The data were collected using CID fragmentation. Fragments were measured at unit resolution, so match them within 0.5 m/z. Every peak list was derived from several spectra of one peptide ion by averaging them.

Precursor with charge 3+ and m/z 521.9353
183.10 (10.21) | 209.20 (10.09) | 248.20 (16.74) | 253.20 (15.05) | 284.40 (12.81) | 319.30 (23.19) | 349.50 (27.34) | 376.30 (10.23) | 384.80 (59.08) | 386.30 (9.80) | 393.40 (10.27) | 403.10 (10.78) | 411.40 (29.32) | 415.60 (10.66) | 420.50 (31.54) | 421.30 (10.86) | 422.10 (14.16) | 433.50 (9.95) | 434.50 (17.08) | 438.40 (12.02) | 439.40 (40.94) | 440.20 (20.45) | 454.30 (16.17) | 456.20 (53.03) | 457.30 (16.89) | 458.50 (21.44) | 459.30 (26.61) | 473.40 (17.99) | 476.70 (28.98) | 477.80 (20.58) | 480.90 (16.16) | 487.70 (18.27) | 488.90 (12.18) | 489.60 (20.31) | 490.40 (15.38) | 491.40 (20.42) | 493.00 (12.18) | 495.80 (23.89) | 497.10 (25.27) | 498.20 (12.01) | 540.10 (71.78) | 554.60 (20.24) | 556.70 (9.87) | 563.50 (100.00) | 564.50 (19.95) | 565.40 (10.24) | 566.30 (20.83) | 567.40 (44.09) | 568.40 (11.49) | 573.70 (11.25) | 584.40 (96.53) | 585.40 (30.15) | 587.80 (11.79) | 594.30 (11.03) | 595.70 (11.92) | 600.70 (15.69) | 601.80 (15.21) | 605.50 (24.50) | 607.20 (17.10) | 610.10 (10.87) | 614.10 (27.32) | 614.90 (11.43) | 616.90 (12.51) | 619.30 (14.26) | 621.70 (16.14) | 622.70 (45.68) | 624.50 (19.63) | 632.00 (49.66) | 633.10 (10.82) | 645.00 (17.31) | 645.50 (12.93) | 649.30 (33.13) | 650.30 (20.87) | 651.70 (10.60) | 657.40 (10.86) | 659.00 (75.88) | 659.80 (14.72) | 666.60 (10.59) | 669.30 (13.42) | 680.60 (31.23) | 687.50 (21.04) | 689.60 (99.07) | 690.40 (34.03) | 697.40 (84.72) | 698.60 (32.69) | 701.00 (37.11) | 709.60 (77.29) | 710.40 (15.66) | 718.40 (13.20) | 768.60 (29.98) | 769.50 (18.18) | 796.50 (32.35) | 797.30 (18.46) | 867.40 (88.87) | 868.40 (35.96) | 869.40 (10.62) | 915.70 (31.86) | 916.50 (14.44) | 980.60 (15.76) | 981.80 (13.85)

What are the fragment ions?
248.20 = y2+ +TK | 319.30 = y3+ +A | 456.20 = y4+ +H | 584.40 = y5+ +Q | 697.40 = y6+ +L | 768.60 = y7+ +A | 384.80 = y7++ | 915.70 = y8+ +F | 458.50 = y8++ | 563.50 = y10++ +PL | 632.00 = y11++ +H | 689.60 = y12++ +D | 649.30 = b6+ | 796.50 = b7+ +F | 867.40 = b8+ +A | 434.50 = b8++ | 980.60 = b9+ +L | 659.00 = b12++ +QHA | 709.60 = b13++ +T | 457.30 = y4+ isotope | 585.40 = y5+ isotope | 698.60 = y6+ isotope | 769.50 = y7+ isotope | 868.40 = b8+ isotope

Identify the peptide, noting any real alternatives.
GEDHPLFALQHATK [0.99]

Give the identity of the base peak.
The annotation at m/z 563.50 is y10++, which stands for the last 10 residues (PLFALQHATK), charge 2+.

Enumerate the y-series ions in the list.
y2, y3, y4, y5, y6, y7, y8, y10, y11 and y12.

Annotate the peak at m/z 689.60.
mz=689.60; ion=y12++; description=the last 12 residues (DHPLFALQHATK), charge 2+